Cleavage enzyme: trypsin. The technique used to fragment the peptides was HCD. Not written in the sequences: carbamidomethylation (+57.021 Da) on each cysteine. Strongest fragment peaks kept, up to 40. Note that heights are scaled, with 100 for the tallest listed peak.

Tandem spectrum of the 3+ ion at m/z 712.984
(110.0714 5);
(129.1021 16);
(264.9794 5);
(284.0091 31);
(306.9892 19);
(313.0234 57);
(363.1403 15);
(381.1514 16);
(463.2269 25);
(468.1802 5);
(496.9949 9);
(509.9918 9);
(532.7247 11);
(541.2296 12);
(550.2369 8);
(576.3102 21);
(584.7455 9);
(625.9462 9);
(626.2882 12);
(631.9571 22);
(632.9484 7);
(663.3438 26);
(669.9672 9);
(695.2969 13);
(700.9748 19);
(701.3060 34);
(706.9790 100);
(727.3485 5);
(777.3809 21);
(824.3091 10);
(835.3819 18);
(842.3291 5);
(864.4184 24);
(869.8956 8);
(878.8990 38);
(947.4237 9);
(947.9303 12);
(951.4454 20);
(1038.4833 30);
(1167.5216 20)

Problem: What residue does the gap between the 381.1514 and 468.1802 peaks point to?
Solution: That is a gap of 87.0288, so it matches serine (S) (residue mass 87.0320).

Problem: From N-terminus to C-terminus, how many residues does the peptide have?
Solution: It has 20 residues.

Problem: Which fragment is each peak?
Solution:
mz,ion
463.23,y4
576.31,y5 +L
663.34,y6 +S
777.38,y7 +N
864.42,y8 +S
951.45,y9 +S
1038.48,y10 +S
1167.52,y11 +E
727.35,y14 2+ +GTK
835.38,y16 2+ +SE
878.90,y17 2+ +S
947.42,y18 2+ +H
631.96,y18 3+
669.97,y19 3+ +N
381.15,b3 +ENH
468.18,b4 +S
842.33,b8
550.24,b10 2+ +KE
869.90,y17-H2O 2+
363.14,b3-H2O
824.31,b8-H2O
541.23,b10-H2O 2+
584.75,b11-H2O 2+
706.98,precursor-H2O 3+
110.07,H immonium
947.93,y18 2+ M+1

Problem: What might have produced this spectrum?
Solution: ENHSSEGTKESSSNSLSNSR [99%]